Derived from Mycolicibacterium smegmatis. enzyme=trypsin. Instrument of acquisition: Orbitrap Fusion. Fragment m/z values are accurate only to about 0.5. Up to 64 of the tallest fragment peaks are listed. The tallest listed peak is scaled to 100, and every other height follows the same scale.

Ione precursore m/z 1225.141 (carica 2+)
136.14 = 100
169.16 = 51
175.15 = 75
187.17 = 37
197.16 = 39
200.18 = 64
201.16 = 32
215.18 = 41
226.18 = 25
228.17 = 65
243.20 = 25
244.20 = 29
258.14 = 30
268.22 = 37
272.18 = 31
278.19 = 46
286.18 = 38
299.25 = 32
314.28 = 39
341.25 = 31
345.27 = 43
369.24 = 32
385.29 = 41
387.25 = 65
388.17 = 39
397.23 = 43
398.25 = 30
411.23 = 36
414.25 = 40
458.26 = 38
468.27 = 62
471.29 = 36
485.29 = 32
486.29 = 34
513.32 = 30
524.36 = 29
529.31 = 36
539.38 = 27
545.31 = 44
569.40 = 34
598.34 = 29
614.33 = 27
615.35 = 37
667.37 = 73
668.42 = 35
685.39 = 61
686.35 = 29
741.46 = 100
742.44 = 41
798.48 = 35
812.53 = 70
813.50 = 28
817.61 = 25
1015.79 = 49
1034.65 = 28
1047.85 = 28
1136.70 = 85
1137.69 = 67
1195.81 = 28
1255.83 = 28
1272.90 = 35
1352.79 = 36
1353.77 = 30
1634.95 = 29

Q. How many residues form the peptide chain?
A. Number of residues: 24.

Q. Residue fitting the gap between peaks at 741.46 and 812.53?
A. The spacing of 71.07 matches alanine (A), whose residue mass is 71.04.

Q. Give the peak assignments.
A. 175.15 y1 +R, 345.27 y3 +AV, 545.31 y5 +AE, 741.46 y7 +PV, 812.53 y8 +A, 1136.70 y11 +PQV, 1352.79 y13 +ES, 817.61 y16^2 +PAL, 215.18 b2 +TL, 272.18 b3 +G, 387.25 b4 +D, 486.29 b5 +V, 614.33 b6 +Q, 685.39 b7 +A, 197.16 b2-H2O, 369.24 b4-H2O, 468.27 b5-H2O, 667.37 b7-H2O, 798.48 b8-H2O, 187.17 a2, 244.20 a3, 458.26 a5, 668.42 b7-H2O iso1, 686.35 b7 iso1, 742.44 y7 iso1, 813.50 y8 iso1, 1137.69 y11 iso1, 1353.77 y13 iso1

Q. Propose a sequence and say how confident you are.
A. TLGDVQAMPALESPQVAPVAEAVR
Confidence: confident, 99%

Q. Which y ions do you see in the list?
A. y1, y3, y5, y7, y8, y11, y13 and y16.

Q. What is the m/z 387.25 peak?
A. The ion b4 accounts for m/z 387.25: the first 4 residues (TLGD), charge 1+.

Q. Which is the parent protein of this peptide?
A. Uroporphyrinogen decarboxylase (hemE, A0QW23), residues 107 to 130.

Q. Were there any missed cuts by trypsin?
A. It has none.